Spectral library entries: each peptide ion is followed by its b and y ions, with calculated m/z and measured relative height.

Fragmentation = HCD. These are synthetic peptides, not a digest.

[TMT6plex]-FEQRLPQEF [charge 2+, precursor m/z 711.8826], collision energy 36
> 166.09 21 [y1]
> 377.24 47 [b1]
> 395.72 100 [b4^2+]
> 423.19 5 [y3]
> 452.27 16 [b5^2+]
> 500.79 11 [b6^2+]
> 506.28 89 [b2]
> 520.24 63 [y4]
> 564.82 42 [b7^2+]
> 629.34 84 [b8^2+]
> 633.32 32 [y5]
> 634.34 42 [b3]
> 789.43 21 [y6]
> 790.44 37 [b4]
> 903.52 16 [b5]
> 917.48 89 [y7]
> 1046.53 53 [y8]
> 1128.64 5 [b7]

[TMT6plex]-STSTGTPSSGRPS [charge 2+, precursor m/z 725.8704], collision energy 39
> 203.10 59 [y2]
> 317.20 33 [b1]
> 359.20 3 [y3]
> 416.23 7 [y4]
> 418.25 19 [b2]
> 503.26 6 [y5]
> 505.28 14 [b3]
> 606.33 18 [b4]
> 624.82 100 [b11^2+]
> 663.35 23 [b5]
> 673.35 12 [b12^2+]
> 687.34 35 [y7]
> 764.40 68 [b6]
> 788.39 4 [y8]
> 845.41 17 [y9]
> 946.46 12 [y10]
> 948.48 8 [b8]
> 1033.49 16 [y11]
> 1035.52 6 [b9]
> 1092.54 8 [b10]
> 1134.54 18 [y12]

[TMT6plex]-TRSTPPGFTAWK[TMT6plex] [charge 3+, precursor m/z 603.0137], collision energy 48
> 244.16 22 [b2^2+]
> 287.68 7 [b3^2+]
> 317.20 1 [y3^2+]
> 331.22 13 [b1]
> 338.20 4 [b4^2+]
> 376.28 100 [y1]
> 386.73 7 [b5^2+]
> 435.26 13 [b6^2+]
> 463.77 18 [b7^2+]
> 487.32 9 [b2]
> 537.30 9 [b8^2+]
> 562.36 52 [y2]
> 566.82 3 [y8^2+]
> 574.35 7 [b3]
> 587.82 5 [b9^2+]
> 633.39 27 [y3]
> 675.40 5 [b4]
> 734.44 11 [y4]
> 869.50 1 [b6]
> 881.51 4 [y5]
> 926.53 12 [b7]
> 938.53 3 [y6]
> 1035.58 3 [y7]
> 1073.59 2 [b8]
> 1132.64 1 [y8]
> 1174.64 2 [b9]

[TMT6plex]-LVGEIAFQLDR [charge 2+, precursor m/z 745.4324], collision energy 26
> 175.12 100 [y1]
> 290.15 3 [y2]
> 343.25 63 [b1]
> 403.23 4 [y3]
> 442.32 43 [b2]
> 499.34 7 [b3]
> 531.29 5 [y4]
> 628.39 27 [b4]
> 678.36 6 [y5]
> 741.47 23 [b5]
> 749.39 12 [y6]
> 812.51 32 [b6]
> 862.48 20 [y7]
> 959.58 18 [b7]
> 991.52 6 [y8]
> 1048.54 50 [y9]
> 1087.63 17 [b8]
> 1147.61 60 [y10]
> 1200.72 7 [b9]
> 1315.75 71 [b10]

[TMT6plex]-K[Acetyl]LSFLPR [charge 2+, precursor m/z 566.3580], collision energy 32
> 175.12 55 [y1]
> 272.17 40 [y2]
> 385.26 13 [y3]
> 400.28 65 [b1]
> 513.36 30 [b2]
> 532.32 12 [y4]
> 600.39 30 [b3]
> 619.36 30 [y5]
> 732.44 48 [y6]
> 747.46 68 [b4]
> 860.54 100 [b5]
> 957.60 8 [b6]

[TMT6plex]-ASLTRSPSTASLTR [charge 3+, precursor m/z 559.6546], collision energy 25
> 175.12 76 [y1]
> 276.17 4 [y2]
> 301.21 13 [b1]
> 379.74 100 [b5^2+]
> 388.24 5 [b2]
> 389.25 2 [y3]
> 416.73 17 [y8^2+]
> 423.26 51 [b6^2+]
> 460.25 7 [y9^2+]
> 476.28 8 [y4]
> 515.30 7 [b8^2+]
> 538.30 9 [y10^2+]
> 547.32 9 [y5]
> 565.82 7 [b9^2+]
> 588.82 3 [y11^2+]
> 601.34 14 [b10^2+]
> 602.37 8 [b4]
> 644.86 26 [b11^2+]
> 645.36 19 [y12^2+]
> 648.37 12 [y6]
> 688.88 18 [y13^2+]
> 701.40 47 [b12^2+]
> 735.40 12 [y7]
> 751.92 89 [b13^2+]
> 832.45 47 [y8]
> 919.48 32 [y9]

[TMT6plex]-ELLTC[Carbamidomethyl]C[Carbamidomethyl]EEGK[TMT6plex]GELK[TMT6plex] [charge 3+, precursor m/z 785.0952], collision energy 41
> 359.21 100 [b1]
> 376.28 38 [y1]
> 472.30 72 [b2]
> 489.36 22 [y2]
> 516.84 2 [y5^2+]
> 545.36 14 [y6^2+]
> 585.38 44 [b3]
> 609.88 7 [y7^2+]
> 618.40 5 [y3]
> 674.40 3 [y8^2+]
> 675.42 34 [y4]
> 686.43 18 [b4]
> 754.41 4 [y9^2+]
> 834.43 7 [y10^2+]
> 846.46 6 [b5]
> 884.95 4 [y11^2+]
> 932.96 3 [b12^2+]
> 941.49 3 [y12^2+]
> 1006.49 6 [b6]
> 1089.70 5 [y6]
> 1135.53 8 [b7]
> 1264.58 7 [b8]